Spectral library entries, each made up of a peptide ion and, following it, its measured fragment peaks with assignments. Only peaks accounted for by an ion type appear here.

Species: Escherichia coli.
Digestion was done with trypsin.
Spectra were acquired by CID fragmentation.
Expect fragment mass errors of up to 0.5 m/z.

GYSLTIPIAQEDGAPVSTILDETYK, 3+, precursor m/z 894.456
• 617.31,149 b6-H2O
• 618.23,56 b6-H2O 13C
• 635.33,164 b6
• 636.24,57 b6 13C
• 655.28,57 y5
• 656.25,26 y5 13C
• 768.30,115 y6
• 769.38,53 y6 13C
• 819.56,34 y15²⁺
• 845.49,52 b8
• 846.62,34 b8 13C
• 881.57,33 y7
• 919.13,80 y17²⁺
• 948.78,120 b19-H2O²⁺
• 975.44,34 y18²⁺
• 982.47,25 y8
• 1024.27,999 y19²⁺
• 1027.58,36 b10-NH3
• 1069.61,58 y9
• 1070.48,35 y9 13C
• 1131.15,44 y21²⁺
• 1265.65,52 y11
• 1266.61,46 y11 13C
• 1416.68,38 b14
• 1417.88,28 b14 13C
ID confidence: 99%